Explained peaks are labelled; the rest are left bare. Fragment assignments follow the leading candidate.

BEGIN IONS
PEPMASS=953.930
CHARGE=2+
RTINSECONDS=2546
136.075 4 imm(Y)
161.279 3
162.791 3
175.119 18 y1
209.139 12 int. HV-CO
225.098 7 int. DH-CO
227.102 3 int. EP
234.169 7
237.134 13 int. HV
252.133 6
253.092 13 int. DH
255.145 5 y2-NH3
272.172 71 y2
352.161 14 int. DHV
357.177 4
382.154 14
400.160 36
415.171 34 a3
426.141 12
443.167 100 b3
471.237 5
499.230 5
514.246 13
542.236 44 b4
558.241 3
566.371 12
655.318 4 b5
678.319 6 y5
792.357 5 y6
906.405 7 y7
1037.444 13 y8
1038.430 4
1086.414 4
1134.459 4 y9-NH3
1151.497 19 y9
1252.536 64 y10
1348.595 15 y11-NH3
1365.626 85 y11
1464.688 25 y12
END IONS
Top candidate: [+43.0058]-FDHVITNMNNNYEPR [very high, 99%]
Explained intensity: 82% | Cleavages seen: 10 of 14 | Protein match: Complement C1q subcomponent subunit B (C1QB, P02746) | Position in protein: 142-156 | Neutral mass: 1905.845 Da | Order not fixed by the main ion series: F1-H3, N11-E13

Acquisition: The sample was taken from Homo sapiens. Conditions of this sample: material: lung tissue; clinical group: lung squamous cell carcinoma tumor; method: label-free LC-MS/MS, Q Exactive, basic reversed-phase fractionation; fraction: bRPLC fraction 10. Peptides were produced with trypsin as the protease. Note that fragmentation was by HCD.